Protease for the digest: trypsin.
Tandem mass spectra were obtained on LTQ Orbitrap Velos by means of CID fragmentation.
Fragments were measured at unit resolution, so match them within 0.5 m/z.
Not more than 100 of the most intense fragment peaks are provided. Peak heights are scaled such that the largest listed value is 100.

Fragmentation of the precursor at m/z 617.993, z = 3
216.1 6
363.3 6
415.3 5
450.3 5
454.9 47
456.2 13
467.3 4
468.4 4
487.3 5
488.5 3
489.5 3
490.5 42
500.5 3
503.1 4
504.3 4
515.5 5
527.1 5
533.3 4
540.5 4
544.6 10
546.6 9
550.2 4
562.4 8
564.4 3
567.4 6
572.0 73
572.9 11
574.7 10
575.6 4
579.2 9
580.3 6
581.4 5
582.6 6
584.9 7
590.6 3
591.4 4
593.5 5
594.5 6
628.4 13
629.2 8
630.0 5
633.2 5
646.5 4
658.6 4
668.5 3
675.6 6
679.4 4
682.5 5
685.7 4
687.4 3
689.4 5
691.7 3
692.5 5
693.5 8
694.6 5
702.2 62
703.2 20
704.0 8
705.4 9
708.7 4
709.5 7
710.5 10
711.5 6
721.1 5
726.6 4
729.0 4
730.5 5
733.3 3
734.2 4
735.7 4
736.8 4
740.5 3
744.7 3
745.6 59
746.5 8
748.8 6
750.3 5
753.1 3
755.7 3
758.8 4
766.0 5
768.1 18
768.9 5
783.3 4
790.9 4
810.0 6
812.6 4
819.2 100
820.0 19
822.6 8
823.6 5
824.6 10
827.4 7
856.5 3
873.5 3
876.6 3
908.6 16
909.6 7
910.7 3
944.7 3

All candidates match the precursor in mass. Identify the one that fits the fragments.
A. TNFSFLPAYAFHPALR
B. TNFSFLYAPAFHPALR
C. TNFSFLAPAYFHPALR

Selected: B, TNFSFLYAPAFHPALR.

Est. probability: 99%
Ions assigned: 456.2 y4 | 593.5 y5 | 740.5 y6 | 908.6 y8 | 454.9 y8^2 | 490.5 y9^2 | 572.0 y10^2 | 628.4 y11^2 | 702.2 y12^2 | 745.6 y13^2 | 819.2 y14^2 | 546.6 y14^3 | 216.1 b2 | 363.3 b3 | 450.3 b4 | 710.5 b6 | 873.5 b7 | 711.5 b6+i | 909.6 y8+i